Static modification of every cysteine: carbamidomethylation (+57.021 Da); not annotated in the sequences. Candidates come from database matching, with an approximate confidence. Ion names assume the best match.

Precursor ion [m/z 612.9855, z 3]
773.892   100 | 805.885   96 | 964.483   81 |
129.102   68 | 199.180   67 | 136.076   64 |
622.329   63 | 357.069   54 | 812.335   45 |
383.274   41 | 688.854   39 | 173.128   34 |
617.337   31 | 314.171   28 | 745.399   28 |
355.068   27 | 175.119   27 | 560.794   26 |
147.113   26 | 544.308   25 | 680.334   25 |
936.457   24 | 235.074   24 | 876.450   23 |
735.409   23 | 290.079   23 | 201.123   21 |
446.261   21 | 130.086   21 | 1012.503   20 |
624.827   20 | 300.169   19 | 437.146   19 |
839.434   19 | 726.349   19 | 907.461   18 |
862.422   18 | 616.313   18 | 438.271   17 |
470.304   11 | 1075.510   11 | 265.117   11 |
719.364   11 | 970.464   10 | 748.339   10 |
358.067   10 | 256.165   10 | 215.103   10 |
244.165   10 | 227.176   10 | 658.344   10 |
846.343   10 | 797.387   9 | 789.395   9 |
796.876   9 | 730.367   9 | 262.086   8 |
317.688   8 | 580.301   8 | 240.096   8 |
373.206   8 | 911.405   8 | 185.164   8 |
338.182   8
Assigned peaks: imm Y 136.076, y1 175.119, a2 199.180, b2 227.176, y7^2+ 446.261, y10^2+ 560.794, y11-NH3^2+ 616.313, y11^2+ 624.827, y12-NH3^2+ 680.334, y12^2+ 688.854, y14-CH4SO^2+ 773.892, y14-H2O^2+ 796.876, y14-NH3^2+ 797.387, y14^2+ 805.885, y15^2+ 862.422
Best candidate: IISM[+15.9949]QQGGDLGQVYRR (very likely)
Bond coverage: 7 of 15
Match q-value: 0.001
Observed mass: 1835.935 Da
Order taken from the database: S3-M4, G7-D9, L10-R15
Probable second peptide in the scan: CEFMNPGGSVK, charge 2, m/z 613.27; its peaks: y1 147.113, b2 290.079, b3 437.146, y6 544.308, y8 789.395, y9 936.457

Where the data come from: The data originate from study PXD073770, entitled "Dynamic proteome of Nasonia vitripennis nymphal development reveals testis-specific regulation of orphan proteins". The analysed material came from Nasonia vitripennis. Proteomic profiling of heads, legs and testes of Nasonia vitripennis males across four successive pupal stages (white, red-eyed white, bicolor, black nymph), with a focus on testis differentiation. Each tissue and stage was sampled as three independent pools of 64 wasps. The proteins were cleaved with trypsin. The instrument used was Q Exactive HF.